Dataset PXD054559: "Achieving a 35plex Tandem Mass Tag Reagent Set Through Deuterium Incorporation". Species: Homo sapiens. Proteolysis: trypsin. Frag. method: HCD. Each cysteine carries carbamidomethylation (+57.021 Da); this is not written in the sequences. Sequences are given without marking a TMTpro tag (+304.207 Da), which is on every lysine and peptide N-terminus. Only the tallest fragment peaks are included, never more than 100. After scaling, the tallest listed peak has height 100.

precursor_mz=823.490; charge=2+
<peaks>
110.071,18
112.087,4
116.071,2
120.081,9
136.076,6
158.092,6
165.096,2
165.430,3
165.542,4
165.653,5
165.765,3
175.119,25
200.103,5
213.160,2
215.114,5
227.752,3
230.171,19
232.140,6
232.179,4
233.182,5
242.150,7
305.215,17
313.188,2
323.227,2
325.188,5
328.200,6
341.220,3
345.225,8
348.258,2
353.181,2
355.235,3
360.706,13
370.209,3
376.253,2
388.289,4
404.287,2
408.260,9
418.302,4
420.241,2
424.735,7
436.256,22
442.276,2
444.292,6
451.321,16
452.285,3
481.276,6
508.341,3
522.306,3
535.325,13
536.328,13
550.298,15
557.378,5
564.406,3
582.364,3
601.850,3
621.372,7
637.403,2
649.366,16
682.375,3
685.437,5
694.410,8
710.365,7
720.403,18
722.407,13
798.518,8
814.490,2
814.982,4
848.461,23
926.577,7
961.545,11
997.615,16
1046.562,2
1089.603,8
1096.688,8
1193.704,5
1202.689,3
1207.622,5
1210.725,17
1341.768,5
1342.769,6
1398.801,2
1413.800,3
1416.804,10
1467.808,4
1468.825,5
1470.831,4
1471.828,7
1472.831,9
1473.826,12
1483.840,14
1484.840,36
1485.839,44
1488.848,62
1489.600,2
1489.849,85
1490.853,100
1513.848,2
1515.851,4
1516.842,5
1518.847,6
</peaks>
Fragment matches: 112.087 immonium R-NH3 | 158.092 y1-NH3 | 175.119 y1 | 215.114 y2-NH3 | 232.140 y2 | 305.215 cleaved tag | 313.188 int AQL | 328.200 y3-NH3 | 341.220 int QLV | 345.225 y3 | 355.235 int LQL | 370.209 int QLQ | 408.260 a1 | 436.256 b1 | 444.292 y4 | 522.306 a2 | 550.298 b2 | 557.378 y5 | 621.372 a3 | 649.366 b3 | 685.437 y6 | 720.403 b4 | 798.518 y7 | 814.490 prec-H2O++ | 814.982 prec-NH3++ | 848.461 b5 | 926.577 y8 | 961.545 b6 | 997.615 y9 | 1089.603 b7 | 1096.688 y10 | 1193.704 y11-NH3 | 1202.689 b8 | 1210.725 y11
Interpretation: MNVAQLQLVLGR (confidence 0.99)
Mods: only the fixed ones; Formula: C66[13C]7H129N19[15N]2O19S; Bond coverage: 11 of 11; From protein: G-protein-signaling modulator 1 (GPSM1, Q86YR5); Order not fixed by the main ion series: none